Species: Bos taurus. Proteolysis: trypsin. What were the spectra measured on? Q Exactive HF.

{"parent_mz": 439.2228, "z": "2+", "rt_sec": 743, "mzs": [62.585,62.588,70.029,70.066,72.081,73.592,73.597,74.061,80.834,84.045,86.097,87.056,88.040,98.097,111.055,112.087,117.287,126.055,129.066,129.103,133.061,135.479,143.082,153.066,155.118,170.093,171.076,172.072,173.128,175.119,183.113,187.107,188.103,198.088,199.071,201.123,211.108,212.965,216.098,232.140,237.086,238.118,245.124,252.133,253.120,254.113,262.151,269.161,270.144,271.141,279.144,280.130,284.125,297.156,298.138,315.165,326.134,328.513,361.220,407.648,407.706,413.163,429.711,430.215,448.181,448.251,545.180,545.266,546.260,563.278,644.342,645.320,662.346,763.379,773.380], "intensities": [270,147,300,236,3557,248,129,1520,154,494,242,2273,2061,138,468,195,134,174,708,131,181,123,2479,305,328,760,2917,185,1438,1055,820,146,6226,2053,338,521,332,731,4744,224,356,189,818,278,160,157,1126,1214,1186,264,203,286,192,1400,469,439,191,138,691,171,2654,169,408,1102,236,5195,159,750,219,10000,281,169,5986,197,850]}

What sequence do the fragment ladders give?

At charge 2+, a precursor m/z of 439.2228 gives a neutral mass of 876.431 Da.

y-ion ladder, read starting at the C-terminus, from H2O plus a proton (19.018):
y1 175.119: +156.101 = R
y2 262.151: +87.032 = S
y3 361.220: +99.069 = V
y4 448.251: +87.031 = S
y5 563.278: +115.027 = D
y6 662.346: +99.068 = V
Gap from the last y ion to MH+: 215.09 = maybe N + T, or Q + S; order not shown

b ladder, read from the N-terminal end, beginning with a proton (1.007):
b2 216.098: +215.091 = maybe N + T, or Q + S; order not shown
b3 315.165: +99.067 = V

These singly charged ions give only part of the sequence: <215.091>VDSVSR.

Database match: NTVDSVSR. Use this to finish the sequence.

215.091: NT, 215.091 by calculation
Peptide mass: 876.430 Da (calculated).

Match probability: 99%
Annotation: y5 = 563.278, a2 = 188.103, y6 = 662.346, y4 = 448.251, b2 = 216.098, imm. V = 72.081, a1 = 87.056, imm. D = 88.040, b2-H2O = 198.088, imm. T = 74.061, int(TV-CO) = 173.128, b3-H2O = 297.156, y2 = 262.151, precursor-H2O 2+ = 430.215, y1 = 175.119, int(TV-H2O) = 183.113, y2-NH3 = 245.124, y5-H2O = 545.266, y3 = 361.220, int(TV) = 201.123, b3-NH3 = 298.138, b3 = 315.165, b2-NH3 = 199.071, y6-H2O = 644.342, imm. R-NH3 = 112.087, b4-NH3 = 413.163, y6-NH3 = 645.320, int(SV) = 187.107